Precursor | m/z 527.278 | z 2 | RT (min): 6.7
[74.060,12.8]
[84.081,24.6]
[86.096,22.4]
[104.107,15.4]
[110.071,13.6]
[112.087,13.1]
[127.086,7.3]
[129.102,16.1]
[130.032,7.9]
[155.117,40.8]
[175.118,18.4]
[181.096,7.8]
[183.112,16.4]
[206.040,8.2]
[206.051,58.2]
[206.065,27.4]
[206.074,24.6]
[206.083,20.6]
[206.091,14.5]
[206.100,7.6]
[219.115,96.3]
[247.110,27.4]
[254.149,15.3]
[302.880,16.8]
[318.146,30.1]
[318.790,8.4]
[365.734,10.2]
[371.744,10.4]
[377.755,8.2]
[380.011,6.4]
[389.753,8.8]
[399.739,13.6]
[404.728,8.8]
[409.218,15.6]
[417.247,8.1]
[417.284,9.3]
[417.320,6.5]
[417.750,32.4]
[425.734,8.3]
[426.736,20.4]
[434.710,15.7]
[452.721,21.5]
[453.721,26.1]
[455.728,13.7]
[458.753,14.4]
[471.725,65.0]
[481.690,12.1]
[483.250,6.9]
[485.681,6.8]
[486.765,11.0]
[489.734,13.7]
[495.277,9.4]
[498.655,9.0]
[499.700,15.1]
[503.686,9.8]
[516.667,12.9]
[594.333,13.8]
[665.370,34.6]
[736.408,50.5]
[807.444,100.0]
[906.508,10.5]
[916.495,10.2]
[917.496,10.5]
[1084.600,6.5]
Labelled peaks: 175.118 -> y1 +R | 409.218 -> y3 +YA | 594.333 -> y4 +K[Carbamidomethyl] | 665.370 -> y5 +A | 736.408 -> y6 +A | 807.444 -> y7 +A | 906.508 -> y8 +V | 247.110 -> b2 +M[Oxidation]V | 318.146 -> b3 +A | 183.112 -> b2-CH4SO | 254.149 -> b3-CH4SO | 219.115 -> a2 | 495.277 -> precursor-CH4SO(2+) | 112.087 -> imm(R-NH3)
Putative peptide: M[Oxidation]VAAAK[Carbamidomethyl]YAR [strong, 90%]
Molecular formula: C45H76N14O13S
Backbone bonds with an ion: 7 of 8
Protein's organism: Mus musculus
Order taken from the database: Y7-A8

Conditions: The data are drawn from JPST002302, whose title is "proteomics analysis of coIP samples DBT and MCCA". The sample analysed here came from Mus musculus. Protease for the digest: trypsin. The instrument in this experiment was Q Exactive; ions were fragmented by HCD.